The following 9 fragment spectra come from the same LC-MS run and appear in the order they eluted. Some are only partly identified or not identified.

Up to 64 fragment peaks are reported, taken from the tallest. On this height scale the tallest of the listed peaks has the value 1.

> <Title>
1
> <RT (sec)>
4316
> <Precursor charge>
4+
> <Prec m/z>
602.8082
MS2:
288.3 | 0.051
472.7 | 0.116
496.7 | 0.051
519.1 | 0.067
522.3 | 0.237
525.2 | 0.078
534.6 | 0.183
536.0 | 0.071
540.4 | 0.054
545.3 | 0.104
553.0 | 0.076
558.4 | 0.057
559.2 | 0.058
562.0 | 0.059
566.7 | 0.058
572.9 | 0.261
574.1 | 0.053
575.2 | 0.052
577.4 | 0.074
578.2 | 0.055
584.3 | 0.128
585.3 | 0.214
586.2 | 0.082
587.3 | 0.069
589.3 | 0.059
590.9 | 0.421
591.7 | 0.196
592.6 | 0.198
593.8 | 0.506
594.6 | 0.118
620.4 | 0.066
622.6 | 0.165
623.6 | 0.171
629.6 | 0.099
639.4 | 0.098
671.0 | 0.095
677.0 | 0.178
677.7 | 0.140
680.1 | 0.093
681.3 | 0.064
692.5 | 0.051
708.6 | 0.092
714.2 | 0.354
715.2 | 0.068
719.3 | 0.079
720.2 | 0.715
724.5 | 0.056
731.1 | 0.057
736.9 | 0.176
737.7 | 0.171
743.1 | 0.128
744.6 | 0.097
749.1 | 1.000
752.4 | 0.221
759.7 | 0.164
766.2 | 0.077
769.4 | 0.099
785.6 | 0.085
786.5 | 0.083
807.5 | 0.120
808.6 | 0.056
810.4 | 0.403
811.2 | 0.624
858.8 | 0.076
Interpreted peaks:
m/z 522.3: y_4
m/z 692.5: y_6 +VA
m/z 807.5: y_7 +D
m/z 593.8: y_10++ +HEL
m/z 708.6: y_12++ +TK
m/z 766.2: y_13++ +D
m/z 677.0: y_17+++
m/z 720.2: y_18+++ +E
m/z 749.1: y_19+++ +S
m/z 680.1: b_11++
m/z 744.6: b_12++ +E
m/z 534.6: b_13+++ +L
m/z 572.9: b_14+++ +D
m/z 629.6: b_16+++ +VA
m/z 808.6: y_7 M+1
Leading candidate: YSELKQQDTKHELDVAPMFK isolated at M+1
Conf.: high

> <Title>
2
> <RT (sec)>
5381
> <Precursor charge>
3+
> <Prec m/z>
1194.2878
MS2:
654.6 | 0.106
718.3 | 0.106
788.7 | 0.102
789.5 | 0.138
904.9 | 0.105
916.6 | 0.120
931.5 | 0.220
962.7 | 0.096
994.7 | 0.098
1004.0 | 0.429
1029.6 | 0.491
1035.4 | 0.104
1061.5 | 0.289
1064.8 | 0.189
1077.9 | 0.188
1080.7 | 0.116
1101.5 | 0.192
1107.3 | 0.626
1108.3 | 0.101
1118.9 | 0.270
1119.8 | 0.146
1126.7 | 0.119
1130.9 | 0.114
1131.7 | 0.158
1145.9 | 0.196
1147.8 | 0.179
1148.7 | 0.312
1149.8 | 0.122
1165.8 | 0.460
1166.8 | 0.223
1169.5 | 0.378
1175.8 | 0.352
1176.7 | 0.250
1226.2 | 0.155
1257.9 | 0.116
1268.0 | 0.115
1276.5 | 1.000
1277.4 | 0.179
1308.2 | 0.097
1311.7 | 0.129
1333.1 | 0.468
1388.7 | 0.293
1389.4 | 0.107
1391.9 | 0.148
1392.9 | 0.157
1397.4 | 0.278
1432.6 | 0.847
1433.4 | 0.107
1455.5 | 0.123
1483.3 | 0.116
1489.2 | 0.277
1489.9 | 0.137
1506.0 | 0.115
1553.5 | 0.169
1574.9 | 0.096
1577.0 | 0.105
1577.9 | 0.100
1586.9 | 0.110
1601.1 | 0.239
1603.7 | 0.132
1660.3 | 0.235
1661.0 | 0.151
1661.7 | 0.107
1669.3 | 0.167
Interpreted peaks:
m/z 931.5: y_8
m/z 1391.9: y_12
m/z 789.5: y_14++ +AN[Deamidated]
m/z 1004.0: y_19++
m/z 1061.5: y_20++ +D
m/z 1169.5: y_22++ +TD
m/z 1226.2: y_23++ +L
m/z 1276.5: y_24++ +T
m/z 1333.1: y_25++ +I
m/z 1397.4: y_26++ +Q
m/z 1432.6: y_27++ +A
m/z 1489.2: y_28++ +L
m/z 1553.5: y_29++ +Q
m/z 1603.7: y_30++ +T
m/z 916.6: b_8
m/z 1029.6: b_9 +I
m/z 1574.9: b_14
m/z 1455.5: b_28++
m/z 1601.1: b_30++ +YK
m/z 1669.3: b_31++ +H
m/z 1661.7: b_15 or y_31++
m/z 1392.9: y_12 M+1
Leading candidate: MKDTQLAQITLTDDSTGAIAN[Deamidated]PIHLSTAYKHPK
Conf.: moderate

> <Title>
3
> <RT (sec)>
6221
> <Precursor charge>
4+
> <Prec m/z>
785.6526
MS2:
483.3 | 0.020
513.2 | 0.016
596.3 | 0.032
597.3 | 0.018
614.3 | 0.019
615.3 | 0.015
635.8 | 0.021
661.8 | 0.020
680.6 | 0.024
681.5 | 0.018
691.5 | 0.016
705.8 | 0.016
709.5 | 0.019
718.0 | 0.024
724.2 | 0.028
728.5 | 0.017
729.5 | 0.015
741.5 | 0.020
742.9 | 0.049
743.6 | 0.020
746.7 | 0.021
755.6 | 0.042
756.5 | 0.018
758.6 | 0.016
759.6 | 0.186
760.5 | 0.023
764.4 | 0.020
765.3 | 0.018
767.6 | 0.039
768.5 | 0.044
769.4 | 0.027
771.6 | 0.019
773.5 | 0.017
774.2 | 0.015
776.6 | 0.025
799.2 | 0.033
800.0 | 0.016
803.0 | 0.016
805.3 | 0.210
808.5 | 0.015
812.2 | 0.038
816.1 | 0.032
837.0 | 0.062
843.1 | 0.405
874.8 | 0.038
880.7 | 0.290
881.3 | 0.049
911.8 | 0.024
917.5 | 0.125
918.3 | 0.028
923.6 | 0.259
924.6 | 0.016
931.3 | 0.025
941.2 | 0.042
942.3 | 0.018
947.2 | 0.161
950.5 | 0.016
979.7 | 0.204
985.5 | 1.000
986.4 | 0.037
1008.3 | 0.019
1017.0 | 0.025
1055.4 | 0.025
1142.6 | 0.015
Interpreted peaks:
m/z 759.6: y_14++
m/z 816.1: y_15++ +L
m/z 931.3: y_17++ +TE
m/z 1017.0: y_19++ +GD
m/z 923.6: y_25+++
m/z 947.2: y_26+++ +A
m/z 985.5: y_27+++ +D
m/z 755.6: b_14++
m/z 805.3: y_22+++ or b_22+++
m/z 843.1: y_23+++ or b_23+++
m/z 880.7: y_16++ or y_24+++
m/z 917.5: y_25-H2O+++ or y_25-NH3+++
Leading candidate: SVDAQIIGEH[Carbamidomethyl]GDTELPVWSHANIAGQPLK
Conf.: low
Runners-up: SVDAQIIGEHGD[Carbamidomethyl]TELPVWSHANIAGQPLK (very low); SVDAQIIGE[Carbamidomethyl]HGDTELPVWSHANIAGQPLK (very low)

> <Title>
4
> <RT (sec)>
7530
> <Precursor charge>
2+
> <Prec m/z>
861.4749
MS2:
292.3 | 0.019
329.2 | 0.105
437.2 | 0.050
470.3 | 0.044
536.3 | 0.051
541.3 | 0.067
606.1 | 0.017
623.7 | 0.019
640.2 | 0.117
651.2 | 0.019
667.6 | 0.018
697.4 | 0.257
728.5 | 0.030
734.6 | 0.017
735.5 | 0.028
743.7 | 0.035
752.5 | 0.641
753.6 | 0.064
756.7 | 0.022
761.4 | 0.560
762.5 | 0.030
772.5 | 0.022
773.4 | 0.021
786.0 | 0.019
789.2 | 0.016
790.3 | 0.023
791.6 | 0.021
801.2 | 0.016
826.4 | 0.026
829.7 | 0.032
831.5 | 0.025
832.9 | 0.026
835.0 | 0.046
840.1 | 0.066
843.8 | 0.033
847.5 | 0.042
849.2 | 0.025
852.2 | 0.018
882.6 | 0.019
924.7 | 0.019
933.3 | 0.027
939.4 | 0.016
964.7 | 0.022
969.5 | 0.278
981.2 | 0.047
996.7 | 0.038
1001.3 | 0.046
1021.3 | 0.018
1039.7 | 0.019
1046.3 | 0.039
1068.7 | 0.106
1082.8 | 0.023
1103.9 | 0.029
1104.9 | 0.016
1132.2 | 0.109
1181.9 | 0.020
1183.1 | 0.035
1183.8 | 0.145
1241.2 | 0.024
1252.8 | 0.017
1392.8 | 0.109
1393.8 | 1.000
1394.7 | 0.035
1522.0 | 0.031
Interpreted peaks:
m/z 470.3: y_4
m/z 541.3: y_5 +A
m/z 1068.7: y_10
m/z 1183.8: y_11 +D
m/z 1393.8: y_13 +PI
m/z 697.4: y_13++
m/z 1522.0: y_14 +Q
m/z 761.4: y_14++
m/z 329.2: b_3 +TVQ
m/z 752.5: y_14-H2O++
m/z 640.2: y_6 or y_12-H2O++
m/z 969.5: y_9 or b_9
m/z 1394.7: y_13 M+1
Leading candidate: TVQPIDVDTIVASVEK[Label:13C(6)15N(2)]
Conf.: very high

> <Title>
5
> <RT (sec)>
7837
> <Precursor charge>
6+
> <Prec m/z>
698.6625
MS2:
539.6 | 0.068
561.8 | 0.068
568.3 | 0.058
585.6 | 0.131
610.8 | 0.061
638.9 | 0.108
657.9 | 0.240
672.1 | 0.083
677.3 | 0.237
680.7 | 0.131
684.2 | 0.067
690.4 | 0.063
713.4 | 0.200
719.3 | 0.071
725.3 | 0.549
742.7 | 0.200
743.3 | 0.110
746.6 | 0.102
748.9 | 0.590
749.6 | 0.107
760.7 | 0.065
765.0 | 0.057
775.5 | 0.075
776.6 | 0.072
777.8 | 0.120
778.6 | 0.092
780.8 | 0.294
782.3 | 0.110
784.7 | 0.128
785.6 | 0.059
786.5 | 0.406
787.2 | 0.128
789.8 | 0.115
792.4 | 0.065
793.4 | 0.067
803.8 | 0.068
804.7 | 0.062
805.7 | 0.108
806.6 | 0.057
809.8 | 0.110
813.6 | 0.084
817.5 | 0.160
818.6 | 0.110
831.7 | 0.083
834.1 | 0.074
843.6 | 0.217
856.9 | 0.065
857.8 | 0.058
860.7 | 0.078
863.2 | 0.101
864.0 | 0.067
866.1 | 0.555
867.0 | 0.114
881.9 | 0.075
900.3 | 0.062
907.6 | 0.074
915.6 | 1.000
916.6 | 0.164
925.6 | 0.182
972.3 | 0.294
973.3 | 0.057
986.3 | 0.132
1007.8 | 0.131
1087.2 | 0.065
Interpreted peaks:
m/z 713.4: y_14++
m/z 843.6: y_16++ +ME
m/z 986.3: y_19++ +GDL
m/z 657.9: y_19+++
m/z 1087.2: y_21++ +SD
m/z 725.3: y_21+++
m/z 748.9: y_22+++ +A
m/z 786.5: y_23+++ +L
m/z 866.1: b_14++
m/z 915.6: b_15++ +V
m/z 1007.8: y_28+++ or b_17++
Leading candidate: FNKEGYNVVDHYTYVLASDGDLMEGISHEAASFAGHNK isolated at M+1
Conf.: high

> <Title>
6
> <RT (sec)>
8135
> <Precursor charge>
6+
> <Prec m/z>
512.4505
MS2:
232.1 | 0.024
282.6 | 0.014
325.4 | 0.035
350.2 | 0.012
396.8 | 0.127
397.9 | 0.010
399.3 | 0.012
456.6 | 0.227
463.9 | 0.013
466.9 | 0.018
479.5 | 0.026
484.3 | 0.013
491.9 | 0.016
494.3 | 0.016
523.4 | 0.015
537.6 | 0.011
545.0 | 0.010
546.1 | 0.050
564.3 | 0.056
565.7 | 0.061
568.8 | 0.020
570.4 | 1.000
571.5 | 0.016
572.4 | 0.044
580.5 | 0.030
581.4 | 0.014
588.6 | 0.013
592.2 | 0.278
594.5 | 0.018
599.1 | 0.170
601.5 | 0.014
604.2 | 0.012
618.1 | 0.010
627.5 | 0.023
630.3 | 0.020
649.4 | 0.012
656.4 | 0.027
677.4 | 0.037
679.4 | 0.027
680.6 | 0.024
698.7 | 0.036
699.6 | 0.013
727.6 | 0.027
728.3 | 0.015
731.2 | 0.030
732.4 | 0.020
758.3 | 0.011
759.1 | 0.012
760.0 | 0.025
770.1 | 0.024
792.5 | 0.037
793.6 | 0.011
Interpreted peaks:
m/z 232.1: y_3++ +C[Carbamidomethyl]KR
m/z 325.4: y_5++ +AD
m/z 564.3: b_5
m/z 677.4: b_6 +I
m/z 792.5: b_7 +D
m/z 396.8: b_7++
m/z 731.2: b_13++
m/z 793.6: b_7 M+1
Leading candidate: IVHVDIDPSEINKVIHVDLGIIADC[Carbamidomethyl]KR isolated at M+1
Conf.: very high

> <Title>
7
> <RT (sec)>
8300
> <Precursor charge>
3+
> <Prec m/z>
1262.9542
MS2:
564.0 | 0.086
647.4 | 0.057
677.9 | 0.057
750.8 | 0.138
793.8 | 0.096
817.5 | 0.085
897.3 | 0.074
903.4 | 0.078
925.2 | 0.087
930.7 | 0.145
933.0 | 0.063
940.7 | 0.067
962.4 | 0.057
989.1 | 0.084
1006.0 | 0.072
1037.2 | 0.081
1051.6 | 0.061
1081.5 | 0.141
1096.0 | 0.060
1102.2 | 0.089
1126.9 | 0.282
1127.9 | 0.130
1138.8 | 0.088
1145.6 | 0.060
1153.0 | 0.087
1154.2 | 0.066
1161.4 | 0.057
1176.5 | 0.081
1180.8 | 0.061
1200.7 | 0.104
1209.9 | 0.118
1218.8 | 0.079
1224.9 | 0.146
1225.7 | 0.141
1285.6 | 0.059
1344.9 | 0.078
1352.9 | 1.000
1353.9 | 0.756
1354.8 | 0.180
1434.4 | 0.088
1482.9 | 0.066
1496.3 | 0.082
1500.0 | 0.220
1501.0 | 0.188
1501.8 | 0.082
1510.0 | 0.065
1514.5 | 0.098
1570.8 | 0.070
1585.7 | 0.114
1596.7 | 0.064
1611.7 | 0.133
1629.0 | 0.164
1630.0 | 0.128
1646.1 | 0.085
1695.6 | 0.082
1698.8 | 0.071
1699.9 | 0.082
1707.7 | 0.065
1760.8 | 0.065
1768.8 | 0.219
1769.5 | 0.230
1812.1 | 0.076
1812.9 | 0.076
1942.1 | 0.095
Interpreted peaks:
m/z 817.5: y_7
m/z 930.7: y_8 +I
m/z 1126.9: y_10 +PV
m/z 564.0: y_10++
m/z 1352.9: y_12 +PE
m/z 1500.0: y_13 +F
m/z 750.8: y_13++
m/z 1629.0: y_14 +E
m/z 1570.8: y_27++
m/z 1224.9: y_33+++
m/z 1585.7: b_15
m/z 793.8: b_15++
m/z 1698.8: b_16 +I
m/z 1812.1: b_17 +L
m/z 1768.8: b_32++
m/z 1482.9: y_13-NH3
m/z 903.4: b_9-H2O
m/z 1225.7: b_12-H2O
m/z 1127.9: y_10 M+1
m/z 1353.9: y_12 M+1
m/z 1501.0: y_13 M+1
m/z 1630.0: y_14 M+1
m/z 1699.9: b_16 M+1
Leading candidate: DTGTGDTLC[Carbamidomethyl]GEK[Label:13C(6)15N(2)]NDIILESMEFPEPVIHLSVEPK[Label:13C(6)15N(2)]
Conf.: high

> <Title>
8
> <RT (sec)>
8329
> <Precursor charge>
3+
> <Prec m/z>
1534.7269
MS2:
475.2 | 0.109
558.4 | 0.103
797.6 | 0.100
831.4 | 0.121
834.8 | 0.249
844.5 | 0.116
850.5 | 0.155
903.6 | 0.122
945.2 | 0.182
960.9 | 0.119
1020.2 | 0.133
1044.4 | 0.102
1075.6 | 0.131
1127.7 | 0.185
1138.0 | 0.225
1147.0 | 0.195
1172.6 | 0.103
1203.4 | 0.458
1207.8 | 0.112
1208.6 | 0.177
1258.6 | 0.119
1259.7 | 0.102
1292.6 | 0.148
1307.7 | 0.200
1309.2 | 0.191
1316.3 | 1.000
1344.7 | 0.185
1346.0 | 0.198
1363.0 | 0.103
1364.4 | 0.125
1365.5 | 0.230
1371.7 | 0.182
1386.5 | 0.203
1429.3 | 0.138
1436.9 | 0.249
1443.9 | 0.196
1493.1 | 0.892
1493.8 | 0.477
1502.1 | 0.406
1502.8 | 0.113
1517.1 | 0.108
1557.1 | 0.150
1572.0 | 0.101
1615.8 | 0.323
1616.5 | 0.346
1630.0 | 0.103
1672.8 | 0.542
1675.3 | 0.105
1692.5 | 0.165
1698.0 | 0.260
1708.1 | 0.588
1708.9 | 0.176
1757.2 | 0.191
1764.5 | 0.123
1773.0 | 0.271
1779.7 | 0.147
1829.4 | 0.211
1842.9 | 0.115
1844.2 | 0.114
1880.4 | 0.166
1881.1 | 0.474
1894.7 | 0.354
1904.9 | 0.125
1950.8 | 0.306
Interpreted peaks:
m/z 1044.4: y_9
m/z 1207.8: y_10 +Y
m/z 1344.7: y_11 +H
m/z 1203.4: y_21++
m/z 1316.3: y_23++ +PE
m/z 1502.1: y_26++ +QEN
m/z 1616.5: y_28++ +LD
m/z 1672.8: y_29++ +L
m/z 1708.1: y_30++ +A
m/z 1773.0: y_31++ +E
m/z 1829.4: y_32++ +I
m/z 1950.8: y_34++ +NE
m/z 1258.6: b_11
m/z 1630.0: b_29++
m/z 1779.7: b_31++ +HY
m/z 1881.1: b_33++ +SD
m/z 1307.7: y_23-H2O++
m/z 1429.3: y_25-H2O++
m/z 1259.7: b_11 M+1
Leading candidate: LSDEQENEIEALLDQENPELPRPVGN[Deamidated]DIVHYSDYFEGAQK
Conf.: very low
Runners-up: LSDEQENEIEALLDQEN[Deamidated]PELPRPVGNDIVHYSDYFEGAQK (very low); LSDEQENEIEALLDQ[Deamidated]ENPELPRPVGNDIVHYSDYFEGAQK (very low)

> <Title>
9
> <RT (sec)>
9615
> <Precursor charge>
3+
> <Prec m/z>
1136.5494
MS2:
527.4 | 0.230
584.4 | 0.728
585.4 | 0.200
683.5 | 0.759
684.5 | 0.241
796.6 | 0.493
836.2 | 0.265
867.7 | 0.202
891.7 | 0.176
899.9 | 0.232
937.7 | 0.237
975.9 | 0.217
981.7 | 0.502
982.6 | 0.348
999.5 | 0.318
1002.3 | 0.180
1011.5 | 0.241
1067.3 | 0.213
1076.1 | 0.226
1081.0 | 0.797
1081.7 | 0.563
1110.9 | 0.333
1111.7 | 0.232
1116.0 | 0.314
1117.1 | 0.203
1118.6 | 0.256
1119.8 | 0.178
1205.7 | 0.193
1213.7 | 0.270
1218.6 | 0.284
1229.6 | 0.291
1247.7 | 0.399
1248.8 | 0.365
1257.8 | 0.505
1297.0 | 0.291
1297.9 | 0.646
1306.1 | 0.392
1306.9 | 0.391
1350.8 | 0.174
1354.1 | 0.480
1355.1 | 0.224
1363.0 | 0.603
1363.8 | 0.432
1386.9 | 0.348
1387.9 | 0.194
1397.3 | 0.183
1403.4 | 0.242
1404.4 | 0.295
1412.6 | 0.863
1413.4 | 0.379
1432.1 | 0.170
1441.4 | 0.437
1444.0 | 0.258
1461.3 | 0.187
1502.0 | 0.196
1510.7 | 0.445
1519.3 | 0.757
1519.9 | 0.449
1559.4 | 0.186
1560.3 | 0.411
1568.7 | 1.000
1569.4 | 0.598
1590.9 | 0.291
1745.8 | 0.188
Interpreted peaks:
m/z 527.4: y_5
m/z 584.4: y_6 +G
m/z 683.5: y_7 +V
m/z 796.6: y_8 +I
m/z 867.7: y_9 +A
m/z 981.7: y_10 +N
m/z 1110.9: y_11 +E
m/z 1257.8: y_12 +F
m/z 1386.9: y_13 +E
m/z 1590.9: y_15 +GF
m/z 1081.0: y_21++
m/z 1502.0: y_28++
m/z 999.5: b_9
m/z 1247.7: b_11 +FT
m/z 1011.5: b_19++
m/z 1076.1: b_20++ +E
m/z 1363.0: b_25++
m/z 1412.6: b_26++ +V
m/z 1441.4: b_27++ +G
m/z 1519.3: b_29++ +GV
m/z 1568.7: b_30++ +V
m/z 1229.6: b_11-H2O
m/z 1118.6: a_10
m/z 585.4: y_6 M+1
m/z 684.5: y_7 M+1
m/z 982.6: y_10 M+1
m/z 1111.7: y_11 M+1
m/z 1248.8: b_11 M+1
m/z 1387.9: y_13 M+1
Leading candidate: GQYGDVHIEFTPN[Deamidated]ETGAGFEFENAIVGGVVPR
Conf.: high

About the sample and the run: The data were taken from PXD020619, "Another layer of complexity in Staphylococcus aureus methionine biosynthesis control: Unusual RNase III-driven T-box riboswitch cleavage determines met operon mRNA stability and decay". Species sampled: Staphylococcus aureus subsp. aureus str. Newman. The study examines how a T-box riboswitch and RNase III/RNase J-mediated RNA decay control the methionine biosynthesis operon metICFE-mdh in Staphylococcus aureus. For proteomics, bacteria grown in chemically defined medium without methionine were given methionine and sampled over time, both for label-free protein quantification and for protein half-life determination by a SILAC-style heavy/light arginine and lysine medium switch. The protease here was trypsin. Spectra were acquired by CID fragmentation. Low-resolution MS/MS; allow 0.5 m/z on fragment masses.